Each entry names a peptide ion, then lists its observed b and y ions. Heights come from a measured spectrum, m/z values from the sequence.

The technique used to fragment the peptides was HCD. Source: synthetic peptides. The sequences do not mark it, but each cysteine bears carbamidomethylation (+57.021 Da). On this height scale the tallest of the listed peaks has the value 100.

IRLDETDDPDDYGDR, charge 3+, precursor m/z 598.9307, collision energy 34
175.119 64 (y1); 270.192 9 (b2); 290.146 12 (y2); 314.177 3 (b5^2); 347.167 23 (y3); 383.277 4 (b3)
419.172 40 (y7^2); 498.303 33 (b4); 510.231 65 (y4); 625.258 50 (y5); 627.346 34 (b5); 728.394 10 (b6)
740.285 66 (y6); 837.337 71 (y7); 841.350 27 (y14^2); 843.421 49 (b7); 952.364 11 (y8); 958.448 100 (b8)
1170.527 4 (b10)

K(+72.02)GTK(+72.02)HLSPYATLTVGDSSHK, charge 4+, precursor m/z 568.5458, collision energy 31
147.113 6 (y1); 180.100 1 (b3^2); 187.108 1 (b4^3); 229.622 2 (y4^2); 258.145 5 (b2); 284.172 14 (y2)
287.135 1 (y5^2); 315.166 1 (y9^3); 315.646 4 (y6^2); 331.850 1 (b8^3); 348.687 12 (b5^2); 359.193 6 (b3)
365.180 17 (y7^2); 371.204 4 (y3); 386.205 1 (b9^3); 405.229 8 (b6^2); 409.884 1 (b10^3); 415.704 6 (y8^2)
443.566 3 (b11^3); 448.745 20 (b7^2); 458.236 21 (y4); 459.233 7 (y13^3); 472.246 3 (y9^2); 481.261 3 (b12^3)
497.272 12 (b8^2); 514.944 4 (b13^3); 522.770 1 (y10^2); 558.288 1 (y11^2); 559.309 2 (b4); 571.625 1 (y16^3)
573.263 12 (y5); 578.803 26 (b9^2); 605.316 5 (b16^3); 614.322 45 (b10^2); 630.284 100 (y6); 634.327 1 (b17^3)
638.330 1 (y17^3); 639.820 1 (y12^2); 664.846 33 (b11^2); 688.346 5 (y13^2); 691.020 1 (y19^3); 696.367 8 (b5)
721.388 3 (b12^2); 729.353 42 (y7); 731.862 2 (y14^2); 771.912 3 (b13^2); 788.404 1 (y15^2); 809.452 9 (b6)
830.400 34 (y8); 896.484 24 (b7); 907.470 1 (b16^2); 943.484 5 (y9); 993.536 1 (b8); 1044.532 2 (y10)
1115.569 3 (y11); 1156.600 3 (b9); 1227.637 4 (b10); 1278.632 1 (y12); 1328.684 2 (b11)

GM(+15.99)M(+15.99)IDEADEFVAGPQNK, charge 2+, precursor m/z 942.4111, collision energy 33
147.113 48 (y1); 352.100 80 (b3); 614.326 100 (y6); 1175.569 75 (y11)

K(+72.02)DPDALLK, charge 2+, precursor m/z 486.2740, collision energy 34
147.113 64 (y1); 260.197 15 (y2); 316.150 33 (b2); 373.281 13 (y3); 444.318 14 (y4); 599.267 21 (b5)
656.398 100 (y6); 712.351 11 (b6); 771.425 25 (y7)

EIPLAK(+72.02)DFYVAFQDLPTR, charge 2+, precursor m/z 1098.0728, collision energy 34
175.119 15 (y1); 243.134 18 (b2); 276.167 2 (y2); 340.187 13 (b3); 373.219 58 (y3); 453.271 2 (b4)
486.303 100 (y4); 524.308 3 (b5); 601.330 15 (y5); 724.424 3 (b6); 729.389 20 (y6); 839.451 2 (b7)
876.457 40 (y7); 947.495 92 (y8); 977.009 9 (y16^2); 986.519 2 (b8); 1033.552 1 (y17^2); 1046.563 73 (y9)
1149.583 1 (b9); 1209.626 71 (y10); 1356.695 62 (y11); 1471.722 92 (y12); 1671.838 42 (y13); 1742.875 32 (y14)
1855.959 7 (y15); 1953.012 8 (y16)

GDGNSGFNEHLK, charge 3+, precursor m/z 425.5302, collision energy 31
147.113 100 (y1); 173.056 42 (b2); 199.132 2 (y3^2); 230.077 13 (b3); 260.197 16 (y2); 320.674 1 (y5^2)
344.120 1 (b4); 394.208 33 (y6^2); 397.256 14 (y3); 422.719 18 (y7^2); 466.235 38 (y8^2); 523.257 9 (y9^2)
526.298 10 (y4); 551.767 19 (y10^2); 640.341 31 (y5); 787.410 16 (y6); 844.431 21 (y7); 931.463 12 (y8)

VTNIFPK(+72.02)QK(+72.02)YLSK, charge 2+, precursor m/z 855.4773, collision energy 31
147.113 16 (y1); 201.123 37 (b2); 234.145 16 (y2); 315.166 81 (b3); 347.229 12 (y3); 428.250 31 (b4)
510.292 7 (y4); 519.795 3 (y7^2); 568.322 13 (y8^2); 575.319 7 (b5); 641.856 10 (y9^2); 710.408 8 (y5)
872.488 2 (b7); 1038.583 8 (y7); 1135.636 100 (y8); 1282.704 38 (y9)

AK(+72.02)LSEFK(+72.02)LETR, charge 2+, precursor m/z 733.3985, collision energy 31
175.119 10 (y1); 272.160 100 (b2); 276.167 14 (y2); 385.245 15 (b3); 405.209 11 (y3); 433.243 1 (y6^2)
472.277 2 (b4); 497.764 1 (y7^2); 518.293 10 (y4); 541.280 1 (y8^2); 697.880 1 (y10^2); 718.409 13 (y5)
748.388 1 (b6); 865.478 31 (y6); 948.504 1 (b7); 994.520 14 (y7); 1061.588 1 (b8); 1081.552 70 (y8)
1190.630 1 (b9); 1194.636 66 (y9)

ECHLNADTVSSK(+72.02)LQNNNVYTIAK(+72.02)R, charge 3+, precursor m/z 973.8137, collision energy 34
175.119 45 (y1); 375.235 21 (y2); 446.272 65 (y3); 559.356 28 (y4); 660.404 43 (y5); 823.467 100 (y6)
922.536 30 (y7); 1036.579 28 (y8); 1150.621 22 (y9); 1264.664 46 (y10); 1392.723 32 (y11); 1505.807 16 (y12)

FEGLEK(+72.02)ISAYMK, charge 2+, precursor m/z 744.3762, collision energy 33
147.113 68 (y1); 277.118 71 (b2); 278.153 42 (y2); 334.140 89 (b3); 441.217 35 (y3); 447.224 15 (b4)
512.254 20 (y4); 599.286 100 (y5); 712.370 58 (y6); 912.486 58 (y7); 1041.529 88 (y8); 1211.634 97 (y10)

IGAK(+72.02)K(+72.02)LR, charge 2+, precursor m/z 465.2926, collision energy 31
171.113 27 (b2); 175.119 18 (y1); 242.150 5 (b3); 288.203 8 (y2); 344.721 10 (y4^2); 380.240 16 (y5^2)
408.751 11 (y6^2); 442.266 4 (b4); 488.319 26 (y3); 642.382 2 (b5); 688.435 21 (y4); 759.472 29 (y5)
816.494 100 (y6)

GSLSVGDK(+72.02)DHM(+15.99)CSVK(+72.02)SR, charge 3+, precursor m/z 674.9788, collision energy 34
145.061 23 (b2); 175.119 100 (y1); 258.145 49 (b3); 262.151 69 (y2); 345.177 40 (b4); 462.267 61 (y3)
561.336 31 (y4); 648.367 48 (y5); 790.346 42 (y12^2)

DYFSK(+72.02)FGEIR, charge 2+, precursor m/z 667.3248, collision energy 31
175.119 22 (y1); 279.098 61 (b2); 288.203 34 (y2); 311.171 1 (y5^2); 411.229 8 (y6^2); 417.246 7 (y3)
426.166 12 (b3); 454.745 2 (y7^2); 459.206 1 (b7^2); 474.267 42 (y4); 513.198 4 (b4); 528.280 8 (y8^2)
621.336 83 (y5); 713.314 1 (b5); 821.452 40 (y6); 860.383 2 (b6); 908.484 100 (y7); 917.404 1 (b7)
1055.552 49 (y8); 1218.615 1 (y9)